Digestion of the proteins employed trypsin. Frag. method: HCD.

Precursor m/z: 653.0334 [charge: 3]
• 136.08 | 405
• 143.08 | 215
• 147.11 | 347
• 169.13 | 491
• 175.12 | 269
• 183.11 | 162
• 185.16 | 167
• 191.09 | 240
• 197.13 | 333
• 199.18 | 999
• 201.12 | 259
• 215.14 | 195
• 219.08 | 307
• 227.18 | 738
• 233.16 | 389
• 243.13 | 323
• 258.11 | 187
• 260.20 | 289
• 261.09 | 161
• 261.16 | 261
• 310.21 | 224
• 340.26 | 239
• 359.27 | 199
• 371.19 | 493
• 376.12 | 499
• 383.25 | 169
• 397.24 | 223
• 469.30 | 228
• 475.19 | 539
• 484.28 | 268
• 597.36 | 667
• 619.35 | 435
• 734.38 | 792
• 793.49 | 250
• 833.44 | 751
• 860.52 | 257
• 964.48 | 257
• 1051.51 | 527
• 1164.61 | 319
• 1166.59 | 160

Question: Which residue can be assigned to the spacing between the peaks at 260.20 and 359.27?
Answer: Observed difference: 99.07. Matching residue: valine (V). Residue mass: 99.07.

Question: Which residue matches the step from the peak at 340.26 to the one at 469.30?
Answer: It works out to 129.04, which fits glutamate (E) (residue mass 129.04).

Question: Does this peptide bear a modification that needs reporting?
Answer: No modification to report.

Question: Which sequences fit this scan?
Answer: LILEQPVLSMVDMEVIK, 0.99

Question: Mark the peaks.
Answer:
m/z 199.18: a_2
m/z 734.38: y_6
m/z 833.44: y_7
m/z 227.18: b_2
m/z 597.36: b_5
m/z 475.19: internal-VDME
m/z 1051.51: y_9
m/z 376.12: internal-DME
m/z 371.19: internal-LEQ
m/z 169.13: internal-PV-CO
m/z 619.35: y_5
m/z 147.11: y_1
m/z 197.13: internal-PV
m/z 243.13: internal-LE
m/z 1164.61: y_10
m/z 219.08: internal-SM
m/z 260.20: y_2
m/z 484.28: internal-ILEQ
m/z 201.12: internal-LS
m/z 964.48: y_8
m/z 793.49: b_7
m/z 191.09: internal-SM-CO
m/z 340.26: b_3
m/z 469.30: b_4
m/z 310.21: internal-PVL
m/z 397.24: internal-PVLS
m/z 359.27: y_3
m/z 215.14: internal-LE-CO
m/z 258.11: internal-EQ
m/z 183.11: internal-LS-H2O
m/z 261.09: internal-ME

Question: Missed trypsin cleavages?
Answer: Zero.

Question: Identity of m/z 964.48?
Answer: Identity of m/z 964.48: y_8 - the last 8 residues (MVDMEVIK), charge 1+.

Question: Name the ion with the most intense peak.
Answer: The ion a_2 gives the peak at m/z 199.18; it corresponds to the first 2 residues (LI), charge 1+, minus CO.

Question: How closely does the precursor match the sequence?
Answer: With a calculated m/z of 653.0298, the error comes to +5.5 ppm.